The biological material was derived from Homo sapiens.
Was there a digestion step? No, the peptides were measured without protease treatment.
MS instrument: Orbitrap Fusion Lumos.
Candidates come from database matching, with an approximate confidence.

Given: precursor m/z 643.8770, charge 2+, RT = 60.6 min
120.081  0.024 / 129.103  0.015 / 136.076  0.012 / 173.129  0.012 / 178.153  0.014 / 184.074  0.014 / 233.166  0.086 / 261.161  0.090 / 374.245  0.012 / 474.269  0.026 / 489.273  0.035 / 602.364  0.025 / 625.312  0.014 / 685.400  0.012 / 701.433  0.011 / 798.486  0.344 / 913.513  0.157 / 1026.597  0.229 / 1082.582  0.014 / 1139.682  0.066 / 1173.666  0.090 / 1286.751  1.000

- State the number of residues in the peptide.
  The peptide has 11 residues.

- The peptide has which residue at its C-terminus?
  L/I, that is, leucine or isoleucine.

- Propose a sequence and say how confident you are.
  FLLDPVKGERL (99%)

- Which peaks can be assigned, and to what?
  474.269 y4+
602.364 y5+
701.433 y6+
798.486 y7+
913.513 y8+
1026.597 y9+
1139.682 y10+
261.161 b2+
374.245 b3+
489.273 b4+
685.400 b6+
233.166 a2+
1286.751 precursor+
120.081 F immonium

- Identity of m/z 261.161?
  For m/z 261.161, the assignment is b2+: the first 2 residues (FL), charge 1+.

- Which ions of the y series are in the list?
  y4, y5, y6, y7, y8, y9 and y10.

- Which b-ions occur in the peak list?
  b2, b3, b4 and b6.

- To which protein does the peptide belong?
  Plectin (PLEC, Q15149), residues 3869 to 3879.